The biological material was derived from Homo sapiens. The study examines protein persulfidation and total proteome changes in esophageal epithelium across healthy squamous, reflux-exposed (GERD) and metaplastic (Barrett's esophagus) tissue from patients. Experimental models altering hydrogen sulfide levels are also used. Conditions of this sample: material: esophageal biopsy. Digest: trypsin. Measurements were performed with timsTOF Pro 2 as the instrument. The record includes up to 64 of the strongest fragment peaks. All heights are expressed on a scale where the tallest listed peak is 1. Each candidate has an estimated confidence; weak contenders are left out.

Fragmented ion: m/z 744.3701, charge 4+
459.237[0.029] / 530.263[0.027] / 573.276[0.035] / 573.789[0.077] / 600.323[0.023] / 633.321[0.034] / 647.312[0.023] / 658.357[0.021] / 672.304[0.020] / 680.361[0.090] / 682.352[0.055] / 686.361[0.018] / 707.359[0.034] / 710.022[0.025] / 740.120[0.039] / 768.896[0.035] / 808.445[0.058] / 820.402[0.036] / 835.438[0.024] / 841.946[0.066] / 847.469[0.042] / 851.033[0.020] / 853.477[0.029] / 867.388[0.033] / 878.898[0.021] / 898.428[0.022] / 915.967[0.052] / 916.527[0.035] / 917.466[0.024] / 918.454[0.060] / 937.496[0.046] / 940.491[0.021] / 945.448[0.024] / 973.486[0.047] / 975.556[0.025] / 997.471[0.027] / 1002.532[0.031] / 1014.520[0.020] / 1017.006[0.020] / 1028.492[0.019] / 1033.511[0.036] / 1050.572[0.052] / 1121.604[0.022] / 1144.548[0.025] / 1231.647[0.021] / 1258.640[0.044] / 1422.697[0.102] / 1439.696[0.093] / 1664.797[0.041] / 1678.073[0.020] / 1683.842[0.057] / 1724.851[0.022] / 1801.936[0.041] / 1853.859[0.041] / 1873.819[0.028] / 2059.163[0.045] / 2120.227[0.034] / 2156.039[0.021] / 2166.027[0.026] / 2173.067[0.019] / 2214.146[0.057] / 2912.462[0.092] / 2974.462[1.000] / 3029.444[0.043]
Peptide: RVM[+15.9949]KGVDDLDFFIGDEAIEKPTYATK
Estimated confidence: confident, 99%
Modifications: oxidation on M3; Elemental formula: C133H208N32O43S; Monoisotopic mass: 2973.4794 Da; Precursor mass error: -9.4 ppm; Intensity explained: 53%; Bond coverage: 13 of 25; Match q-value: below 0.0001; Protein: Actin-related protein 3 (ACTR3, P61158); Residues: 50-75; Protein's organism: Homo sapiens; Order taken from the database: R1-V6, L9-D10, G14-D15, P21-K26
Fragment annotation: 680.361 y6 | 808.445 y7 | 937.496 y8 | 1050.572 y9 | 1121.604 y10 | 1422.697 y13 | 841.946 y15^2 | 2173.067 y19 | 1144.548 y20^2 | 917.466 b8 | 459.237 b8^2 | 573.276 b10^2 | 1439.696 b12 | 1724.851 b15 | 1853.859 b16 | 2156.039 y19-NH3 | 740.120 precursor-NH3^4 | 2974.462 precursor